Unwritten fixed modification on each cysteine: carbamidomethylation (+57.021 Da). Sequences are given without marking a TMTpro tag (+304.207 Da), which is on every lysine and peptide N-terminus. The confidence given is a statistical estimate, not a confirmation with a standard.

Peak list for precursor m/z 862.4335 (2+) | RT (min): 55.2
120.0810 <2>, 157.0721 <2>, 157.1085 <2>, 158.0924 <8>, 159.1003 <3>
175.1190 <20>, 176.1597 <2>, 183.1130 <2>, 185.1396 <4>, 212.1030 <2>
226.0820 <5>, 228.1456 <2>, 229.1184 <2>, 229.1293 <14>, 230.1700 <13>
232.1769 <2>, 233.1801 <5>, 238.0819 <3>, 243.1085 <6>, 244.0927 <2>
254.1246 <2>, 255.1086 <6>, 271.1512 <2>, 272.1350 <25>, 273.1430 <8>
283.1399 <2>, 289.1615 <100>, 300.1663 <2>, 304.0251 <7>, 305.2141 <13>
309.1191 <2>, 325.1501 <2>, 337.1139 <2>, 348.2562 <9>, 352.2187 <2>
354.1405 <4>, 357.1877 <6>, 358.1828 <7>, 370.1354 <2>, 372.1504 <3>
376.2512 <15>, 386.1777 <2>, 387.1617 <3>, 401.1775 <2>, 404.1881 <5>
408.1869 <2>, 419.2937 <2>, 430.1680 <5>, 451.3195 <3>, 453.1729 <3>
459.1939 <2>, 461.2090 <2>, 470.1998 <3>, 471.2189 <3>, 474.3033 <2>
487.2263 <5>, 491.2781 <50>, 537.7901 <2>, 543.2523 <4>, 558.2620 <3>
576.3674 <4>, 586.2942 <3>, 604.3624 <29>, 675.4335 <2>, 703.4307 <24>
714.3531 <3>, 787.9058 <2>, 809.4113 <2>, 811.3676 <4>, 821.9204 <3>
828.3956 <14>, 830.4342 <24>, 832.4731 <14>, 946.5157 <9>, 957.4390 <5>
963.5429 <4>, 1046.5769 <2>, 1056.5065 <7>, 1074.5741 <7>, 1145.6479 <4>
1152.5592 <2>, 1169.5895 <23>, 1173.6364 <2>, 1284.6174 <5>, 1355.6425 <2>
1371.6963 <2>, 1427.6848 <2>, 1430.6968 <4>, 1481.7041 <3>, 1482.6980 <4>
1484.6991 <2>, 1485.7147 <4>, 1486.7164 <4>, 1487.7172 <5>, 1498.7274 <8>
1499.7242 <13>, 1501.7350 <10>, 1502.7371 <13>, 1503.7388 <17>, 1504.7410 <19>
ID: ADIVENQVM(+15.99)DNR
How sure: 0.99
Alternatives: none
PTMs: oxidation on M9
Monoisotopic mass: 1722.8531 Da
Precursor mass error: -0.4 ppm
Bonds covered: 11 of 11
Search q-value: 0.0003
Order taken from the database: none
Peak annotations: 175.1190 [y1], 289.1615 [y2], 404.1881 [y3], 376.2512 [b1], 491.2781 [b2], 604.3624 [b3], 703.4307 [b4], 832.4731 [b5], 946.5157 [b6], 1074.5741 [b7], 1173.6364 [b8], 157.1085 [y1-H2O], 158.0924 [y1-NH3], 271.1512 [y2-H2O], 272.1350 [y2-NH3], 386.1777 [y3-H2O], 387.1617 [y3-NH3], 487.2263 [y4-CH4SO], 586.2942 [y5-CH4SO], 714.3531 [y6-CH4SO], 828.3956 [y7-CH4SO], 957.4390 [y8-CH4SO], 1056.5065 [y9-CH4SO], 1169.5895 [y10-CH4SO], 1284.6174 [y11-CH4SO], 348.2562 [a1], 576.3674 [a3], 675.4335 [a4], 1046.5769 [a7], 1145.6479 [a8], 830.4342 [precursor-CH4SO++], 226.0820 [internal EN-H2O], 229.1184 [internal DI], 243.1085 [internal NQ], 244.0927 [internal EN], 354.1405 [internal ENQ-H2O], 372.1504 [internal ENQ], 471.2189 [internal VENQ], 305.2141 [tag ion]

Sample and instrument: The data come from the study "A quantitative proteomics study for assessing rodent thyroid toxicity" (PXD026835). Source organism: Rattus norvegicus. Conditions of this sample: strain: Wistar (RjHan:WI), male; material: liver; fraction: 2. Digestion of the proteins employed trypsin. Tandem mass spectra were obtained on Q Exactive HF by means of HCD fragmentation.